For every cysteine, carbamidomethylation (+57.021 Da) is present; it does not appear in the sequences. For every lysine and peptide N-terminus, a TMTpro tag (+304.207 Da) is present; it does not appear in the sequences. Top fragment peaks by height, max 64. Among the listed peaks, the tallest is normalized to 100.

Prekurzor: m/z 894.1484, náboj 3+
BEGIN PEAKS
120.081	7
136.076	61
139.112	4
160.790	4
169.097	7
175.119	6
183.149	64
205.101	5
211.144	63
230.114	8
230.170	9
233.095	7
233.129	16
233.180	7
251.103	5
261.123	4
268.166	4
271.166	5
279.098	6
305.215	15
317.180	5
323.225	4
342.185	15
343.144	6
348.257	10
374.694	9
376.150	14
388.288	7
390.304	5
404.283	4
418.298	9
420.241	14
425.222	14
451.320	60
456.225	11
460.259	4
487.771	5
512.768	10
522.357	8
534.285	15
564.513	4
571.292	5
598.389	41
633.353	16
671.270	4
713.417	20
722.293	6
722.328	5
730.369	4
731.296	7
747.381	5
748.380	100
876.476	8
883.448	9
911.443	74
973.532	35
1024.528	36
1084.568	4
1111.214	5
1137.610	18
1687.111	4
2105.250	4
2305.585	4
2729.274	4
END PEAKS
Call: DNVDYILPIMTQPYDFK - confident
Mods: only the fixed ones | Formula: C112[13C]14H192N22[15N]4O35S | Calculated monoisotopic mass: 2679.4115 Da | Matched intensity: 79% | Cleavages seen: 12 of 16 | Order not fixed by the main ion series: P8-Q12
Ion assignments:
BEGIN PEAKS
120.081	7 "F immonium"
136.076	61 "Y immonium"
139.112	4 "?"
160.790	4 "?"
169.097	7 "?"
175.119	6 "?"
183.149	64 "LP-CO internal"
205.101	5 "MT-CO internal"
211.144	63 "LP internal"
230.114	8 "TQ internal"
230.170	9 "?"
233.095	7 "MT internal"
233.129	16 "PY-CO internal"
233.180	7 "?"
251.103	5 "DY-CO internal"
261.123	4 "PY internal"
268.166	4 "?"
271.166	5 "?"
279.098	6 "DY internal"
305.215	15 "cleaved tag"
317.180	5 "?"
323.225	4 "?"
342.185	15 "PIM internal"
343.144	6 "?"
348.257	10 "?"
374.694	9 "?"
376.150	14 "PYD internal"
388.288	7 "?"
390.304	5 "?"
404.283	4 "?"
418.298	9 "?"
420.241	14 "b1"
425.222	14 "?"
451.320	60 "y1"
456.225	11 "?"
460.259	4 "?"
487.771	5 "?"
512.768	10 "?"
522.357	8 "?"
534.285	15 "b2"
564.513	4 "?"
571.292	5 "PIMTQ internal"
598.389	41 "y2"
633.353	16 "b3"
671.270	4 "?"
713.417	20 "y3"
722.293	6 "?"
722.328	5 "?"
730.369	4 "b4-H2O"
731.296	7 "?"
747.381	5 "?"
748.380	100 "b4"
876.476	8 "y4"
883.448	9 "a5"
911.443	74 "b5"
973.532	35 "y5"
1024.528	36 "b6"
1084.568	4 "y6-NH3"
1111.214	5 "?"
1137.610	18 "b7"
1687.111	4 "?"
2105.250	4 "?"
2305.585	4 "?"
2729.274	4 "?"
END PEAKS

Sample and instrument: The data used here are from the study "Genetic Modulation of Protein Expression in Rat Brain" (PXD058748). The material is from Rattus norvegicus. The sample: material: whole brain. Proteolytic enzyme: trypsin. Data were collected with HCD fragmentation on Orbitrap Fusion.